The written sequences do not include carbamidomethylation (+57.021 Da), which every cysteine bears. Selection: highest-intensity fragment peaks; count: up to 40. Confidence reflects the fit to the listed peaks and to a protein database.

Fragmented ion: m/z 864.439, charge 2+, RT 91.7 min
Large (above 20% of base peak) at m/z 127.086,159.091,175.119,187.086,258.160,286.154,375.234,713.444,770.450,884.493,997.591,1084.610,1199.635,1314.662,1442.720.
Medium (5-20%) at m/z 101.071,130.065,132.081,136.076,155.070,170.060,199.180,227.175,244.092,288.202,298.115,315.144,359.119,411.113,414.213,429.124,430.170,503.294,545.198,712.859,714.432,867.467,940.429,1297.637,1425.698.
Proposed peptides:
  VWQDDSINGPLQSLR, probability 0.99
Mods: none
Calculated mass: 1726.8638 Da
Backbone bonds with an ion: 10 of 14
Precursor neutral mass: 1726.863 Da
Residues whose order the peaks leave open: V1-W2, S6-I7, G9-L11
Marked peaks: imm. Q (101.071) | imm. W (159.091) | y1 (175.119) | internal QD (244.092) | a2 (258.160) | b2 (286.154) | y2 (288.202) | internal WQ (315.144) | internal QDD (359.119) | y3 (375.234) | b3 (414.213) | internal WQD (430.170) | y4 (503.294) | internal WQDD (545.198) | y13-H2O^2 (712.859) | y7 (770.450) | y8-NH3 (867.467) | y8 (884.493) | y10 (1084.610) | y11 (1199.635) | y12-NH3 (1297.637) | y12 (1314.662) | y13-NH3 (1425.698) | y13 (1442.720)

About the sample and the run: Taxonomy: Homo sapiens. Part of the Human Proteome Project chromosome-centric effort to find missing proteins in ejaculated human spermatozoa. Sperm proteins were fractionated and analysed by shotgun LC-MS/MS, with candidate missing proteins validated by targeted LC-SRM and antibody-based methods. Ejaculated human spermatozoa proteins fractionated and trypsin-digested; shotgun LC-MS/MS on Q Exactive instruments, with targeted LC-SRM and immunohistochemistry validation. Conditions of this sample: material: ejaculated spermatozoa. Protease for the digest: trypsin. The spectra were recorded with HCD fragmentation.